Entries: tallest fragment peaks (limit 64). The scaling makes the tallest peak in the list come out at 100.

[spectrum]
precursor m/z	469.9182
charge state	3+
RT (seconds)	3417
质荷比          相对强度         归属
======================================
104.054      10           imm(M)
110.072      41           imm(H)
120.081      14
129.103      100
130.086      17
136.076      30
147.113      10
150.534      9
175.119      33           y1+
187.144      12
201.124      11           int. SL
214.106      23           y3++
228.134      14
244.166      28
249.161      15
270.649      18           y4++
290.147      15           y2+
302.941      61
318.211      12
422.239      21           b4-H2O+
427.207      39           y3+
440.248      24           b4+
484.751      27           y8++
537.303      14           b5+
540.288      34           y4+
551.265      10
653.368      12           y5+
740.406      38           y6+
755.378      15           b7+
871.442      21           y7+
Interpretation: [-17.0265]-QSKLPMSLLHDR
ID confidence: 99%
Precursor error: -0.9 ppm | Matched intensity: 54% | Cleavages seen: 8 of 11 | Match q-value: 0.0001 | From protein: Nucleolar GTP-binding protein 2 (GNL2, Q13823) | Taxon: Homo sapiens

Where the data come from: Sample organism: Homo sapiens. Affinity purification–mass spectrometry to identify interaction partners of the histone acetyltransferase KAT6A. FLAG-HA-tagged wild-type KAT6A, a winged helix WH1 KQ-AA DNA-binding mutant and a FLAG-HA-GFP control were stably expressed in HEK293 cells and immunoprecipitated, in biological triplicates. Conditions of this sample: strain: HEK293; material: cells; extract: FLAG immunoprecipitation. Protease used: trypsin. Tandem mass spectra were obtained on Q Exactive HF by means of HCD fragmentation.